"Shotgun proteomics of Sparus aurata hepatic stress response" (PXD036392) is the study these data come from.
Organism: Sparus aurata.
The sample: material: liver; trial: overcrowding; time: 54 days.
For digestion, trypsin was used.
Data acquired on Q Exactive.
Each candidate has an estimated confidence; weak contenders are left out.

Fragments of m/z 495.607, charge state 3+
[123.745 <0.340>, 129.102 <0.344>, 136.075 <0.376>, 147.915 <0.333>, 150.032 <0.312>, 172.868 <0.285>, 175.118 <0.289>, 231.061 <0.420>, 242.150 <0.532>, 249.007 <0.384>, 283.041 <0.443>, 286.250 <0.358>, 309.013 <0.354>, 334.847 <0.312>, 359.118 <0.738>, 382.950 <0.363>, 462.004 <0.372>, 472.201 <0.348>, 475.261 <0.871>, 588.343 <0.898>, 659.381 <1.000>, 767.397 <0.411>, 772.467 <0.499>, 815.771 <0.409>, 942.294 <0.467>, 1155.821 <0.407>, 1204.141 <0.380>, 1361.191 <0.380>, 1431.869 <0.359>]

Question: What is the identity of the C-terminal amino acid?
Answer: R = arginine.

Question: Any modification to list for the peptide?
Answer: No, none to report.

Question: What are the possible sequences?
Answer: DDQLIQLAISNVR
Estimated probability: 0.99

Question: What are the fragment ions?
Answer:
  175.118 y1 +R
  475.261 y4 +SNV
  588.343 y5 +I
  659.381 y6 +A
  772.467 y7 +L
  231.061 b2 +DD
  359.118 b3 +Q
  472.201 b4 +L

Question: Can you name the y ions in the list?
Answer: y1, y4, y5, y6 and y7.

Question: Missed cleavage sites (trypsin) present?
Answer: No.

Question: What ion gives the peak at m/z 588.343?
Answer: It is y5 at m/z 588.343: the last 5 residues (ISNVR), charge 1+.

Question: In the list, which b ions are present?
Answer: b2, b3 and b4.